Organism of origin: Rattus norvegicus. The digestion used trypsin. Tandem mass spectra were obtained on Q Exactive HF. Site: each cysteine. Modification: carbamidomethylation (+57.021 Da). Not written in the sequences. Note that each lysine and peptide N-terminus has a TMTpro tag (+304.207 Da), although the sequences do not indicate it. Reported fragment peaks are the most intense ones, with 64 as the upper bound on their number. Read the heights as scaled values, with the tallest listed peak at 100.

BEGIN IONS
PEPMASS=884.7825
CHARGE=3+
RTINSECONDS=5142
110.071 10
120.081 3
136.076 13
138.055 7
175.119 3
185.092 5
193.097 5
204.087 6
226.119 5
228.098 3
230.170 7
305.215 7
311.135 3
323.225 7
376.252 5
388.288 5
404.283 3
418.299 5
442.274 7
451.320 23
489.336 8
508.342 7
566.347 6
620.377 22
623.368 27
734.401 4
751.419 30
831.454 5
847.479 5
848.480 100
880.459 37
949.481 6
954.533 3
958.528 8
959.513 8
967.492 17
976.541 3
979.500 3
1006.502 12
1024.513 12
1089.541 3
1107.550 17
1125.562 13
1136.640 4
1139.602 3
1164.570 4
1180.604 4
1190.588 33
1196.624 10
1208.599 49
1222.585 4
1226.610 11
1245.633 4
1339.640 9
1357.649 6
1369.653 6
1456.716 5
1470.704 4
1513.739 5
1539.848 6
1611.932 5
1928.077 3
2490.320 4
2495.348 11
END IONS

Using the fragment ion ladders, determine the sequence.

The precursor ion (m/z 884.7825, charge 3+) has a neutral mass of 2651.326 Da.

The y series goes from the C-terminus, and its starting value is water plus a proton (19.018):
y1 451.320: +432.302 = K(+304.21)
y2 566.347: +115.027 = D
y3 623.368: +57.021 = G
y5 848.480: +225.112 = a gap consistent with P + Q
y6 976.541: +128.061 = Q
y7 1139.602: +163.061 = Y
y8 1196.624: +57.022 = G
From the last y ion up to MH+: 1455.71 = a gap that this step does not resolve

b series, reading in from the N-terminus, initial value a proton (1.007):
b1 376.252: +375.245 = A with the terminal +304.21
b2 489.336: +113.084 = L/I
b3 620.377: +131.041 = M
b4 751.419: +131.042 = M
b5 880.459: +129.040 = E
b6 967.492: +87.033 = S
b7 1024.513: +57.021 = G
b8 1125.562: +101.049 = T
b9 1226.610: +101.048 = T
b10 1357.649: +131.039 = M
b11 1456.716: +99.067 = V
b12 1513.739: +57.023 = G

Sequence with mass gaps: ALMMESGTTMVGYQ[gap 225.112]GDK. Leu and Ile weigh the same, so both are written L.

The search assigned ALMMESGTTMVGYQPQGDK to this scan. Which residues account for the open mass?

- PQ: calculated 225.111, observed 225.112
The whole peptide comes to 2651.325 Da, against 2651.326 measured.

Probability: 0.99
Interpreted peaks:
136.076 → immonium Y
226.119 → internal QP
305.215 → tag ion
376.252 → b1
451.320 → y1
489.336 → b2
566.347 → y2
620.377 → b3
623.368 → y3
734.401 → y4-NH3
751.419 → b4
831.454 → y5-NH3
848.480 → y5
880.459 → b5
949.481 → b6-H2O
958.528 → y6-H2O
959.513 → y6-NH3
967.492 → b6
976.541 → y6
1006.502 → b7-H2O
1024.513 → b7
1107.550 → b8-H2O
1125.562 → b8
1139.602 → y7
1196.624 → y8
1208.599 → b9-H2O
1226.610 → b9
1339.640 → b10-H2O
1357.649 → b10
1456.716 → b11
1513.739 → b12